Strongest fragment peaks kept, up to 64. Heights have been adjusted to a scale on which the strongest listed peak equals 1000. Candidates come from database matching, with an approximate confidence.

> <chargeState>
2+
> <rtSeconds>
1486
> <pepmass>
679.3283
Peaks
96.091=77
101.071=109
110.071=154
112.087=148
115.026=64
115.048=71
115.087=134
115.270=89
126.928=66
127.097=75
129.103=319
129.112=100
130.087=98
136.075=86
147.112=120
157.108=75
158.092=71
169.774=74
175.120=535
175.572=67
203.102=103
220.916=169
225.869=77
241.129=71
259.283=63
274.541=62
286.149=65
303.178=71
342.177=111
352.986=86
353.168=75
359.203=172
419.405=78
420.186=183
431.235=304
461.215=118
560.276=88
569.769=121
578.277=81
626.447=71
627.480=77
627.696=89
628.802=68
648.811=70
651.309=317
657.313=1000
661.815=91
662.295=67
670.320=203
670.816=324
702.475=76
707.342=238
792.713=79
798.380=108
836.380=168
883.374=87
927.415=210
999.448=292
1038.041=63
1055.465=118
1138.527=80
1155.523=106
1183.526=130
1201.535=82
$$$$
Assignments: y(1)+ 175.12; y(2)+ 303.18; y(3)+ 431.24; y(4)+ 560.28; y(5)+ 707.34; y(6)+ 836.38; y(7)+ 999.45; y(8)++ 578.28; y(9)++ 628.80; b(2)+ 203.10; b(3)+ 359.20; b(5)+ 651.31; b(6)+ 798.38; b(7)+ 927.42; b(8)+ 1055.47; b(9)+ 1183.53; y(1)-H2O+ 157.11; y(1)-NH3+ 158.09; y(2)-NH3+ 286.15; y(8)-NH3+ 1138.53; y(8)-NH3++ 569.77; b(3)-NH3+ 342.18; prec-H2O++ 670.32; prec-NH3++ 670.82; Imm-Q 101.07; Imm-R-NH3 112.09; Imm-R 129.11; Imm-Y 136.08
Call: TTRYEFEQQR 99%
Chemical formula: C58H88N18O20; Calculated monoisotopic mass: 1356.6422 Da; Intensity explained: 51%; Bonds covered: 9 of 9; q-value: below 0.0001; Protein match: NAD kinase 2, mitochondrial (NADK2, Q4G0N4); Residues: 77-86; Organism: Homo sapiens; Order not shown by the fragments: none

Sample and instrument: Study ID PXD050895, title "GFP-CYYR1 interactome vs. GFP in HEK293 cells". Sample from Homo sapiens. Digestion protease: trypsin. Data were collected with HCD fragmentation on Q Exactive HF-X.